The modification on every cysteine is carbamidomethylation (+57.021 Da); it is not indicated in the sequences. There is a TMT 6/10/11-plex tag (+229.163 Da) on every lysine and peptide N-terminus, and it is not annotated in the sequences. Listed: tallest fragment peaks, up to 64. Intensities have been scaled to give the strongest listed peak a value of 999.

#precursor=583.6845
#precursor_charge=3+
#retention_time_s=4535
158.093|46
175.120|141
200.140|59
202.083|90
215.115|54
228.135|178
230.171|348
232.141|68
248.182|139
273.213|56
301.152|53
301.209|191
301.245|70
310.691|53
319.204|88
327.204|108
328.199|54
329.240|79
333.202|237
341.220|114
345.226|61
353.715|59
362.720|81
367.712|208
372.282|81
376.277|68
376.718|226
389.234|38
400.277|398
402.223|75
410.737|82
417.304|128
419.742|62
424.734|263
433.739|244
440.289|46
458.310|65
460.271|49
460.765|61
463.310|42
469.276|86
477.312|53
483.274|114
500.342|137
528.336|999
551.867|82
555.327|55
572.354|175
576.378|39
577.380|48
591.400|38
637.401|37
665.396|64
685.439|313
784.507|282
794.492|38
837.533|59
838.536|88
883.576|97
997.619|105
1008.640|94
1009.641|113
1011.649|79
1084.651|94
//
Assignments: {"158.09": "y1-NH3", "175.12": "y1", "200.14": "int(VQ-CO)", "202.08": "int(SN)", "215.12": "y2-NH3", "228.14": "int(VQ)", "230.17": "tag ion", "232.14": "y2", "273.21": "a1", "301.15": "int(SNV)", "301.21": "b1", "327.20": "int(VIN)", "328.20": "y3-NH3", "333.20": "b4++", "341.22": "int(INL)", "345.23": "y3", "367.71": "b5-H2O++", "372.28": "a2", "376.72": "b5++", "400.28": "b2", "424.73": "b6-H2O++", "433.74": "b6++", "440.29": "int(VINL)", "458.31": "y4", "483.27": "b7++", "500.34": "a3", "528.34": "b3", "555.33": "y5-NH3", "572.35": "y5", "637.40": "a4", "665.40": "b4", "685.44": "y6", "784.51": "y7", "883.58": "y8", "997.62": "y9", "1084.65": "y10"}
Suggested sequence: AVQHSNVVINLIGR
ID confidence: high
Calculated monoisotopic mass: 1748.0260 Da | Error: +3.2 ppm | Explained intensity: 75% | Backbone bonds with an ion: 13 of 13 | Protein match: NADH dehydrogenase [ubiquinone] 1 alpha subcomplex subunit 9, mitochondrial (Ndufa9, Q9DC69)

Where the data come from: Sample from Mus musculus. Mouse model of Parkinson disease expressing A53T alpha-synuclein was compared with the same model carrying a mild mitochondrial protein import clogger (Ant1 mutant). Detergent-insoluble fractions of spinal cord were analysed by TMT proteomics to find co-aggregating mitochondrial proteins. Enzyme: trypsin. These spectra were measured on Orbitrap Fusion Lumos.